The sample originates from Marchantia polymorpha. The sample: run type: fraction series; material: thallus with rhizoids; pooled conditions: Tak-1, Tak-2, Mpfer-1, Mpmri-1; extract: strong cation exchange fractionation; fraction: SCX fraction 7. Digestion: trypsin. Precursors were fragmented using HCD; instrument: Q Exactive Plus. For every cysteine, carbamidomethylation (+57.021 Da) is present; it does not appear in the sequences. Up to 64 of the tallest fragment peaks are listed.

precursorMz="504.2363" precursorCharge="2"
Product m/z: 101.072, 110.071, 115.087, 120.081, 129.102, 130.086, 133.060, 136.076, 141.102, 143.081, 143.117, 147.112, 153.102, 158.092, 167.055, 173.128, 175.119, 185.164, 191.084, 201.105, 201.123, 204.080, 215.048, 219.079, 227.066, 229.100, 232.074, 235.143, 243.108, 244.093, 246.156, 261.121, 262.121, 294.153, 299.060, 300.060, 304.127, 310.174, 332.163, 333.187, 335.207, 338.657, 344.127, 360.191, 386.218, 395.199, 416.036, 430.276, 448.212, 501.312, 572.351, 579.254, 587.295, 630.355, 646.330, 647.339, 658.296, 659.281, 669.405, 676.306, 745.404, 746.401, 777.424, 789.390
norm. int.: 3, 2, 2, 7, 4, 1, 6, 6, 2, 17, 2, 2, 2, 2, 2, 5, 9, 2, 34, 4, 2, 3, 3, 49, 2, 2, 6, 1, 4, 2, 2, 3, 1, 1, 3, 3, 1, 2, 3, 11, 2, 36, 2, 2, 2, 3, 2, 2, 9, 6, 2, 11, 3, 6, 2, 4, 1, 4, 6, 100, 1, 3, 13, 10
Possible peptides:
* SMIPMDSAR	99%
Theoretical neutral mass: 1006.4576 Da
Measured neutral mass: 1006.458 Da
Specificity: one end was not made by the enzyme
Order not shown by the fragments: S1-M2
Fragment matches:
676.306	y6
219.079	b2
338.657	y6++
191.084	a2
579.254	y5
333.187	y3
789.390	y7
175.119	y1
448.212	y4
201.105	internal-PM-CO
659.281	y6-NH3
395.199	y7++
332.163	b3
344.127	internal-PMD
229.100	internal-PM
246.156	y2
158.092	y1-NH3
658.296	y6-H2O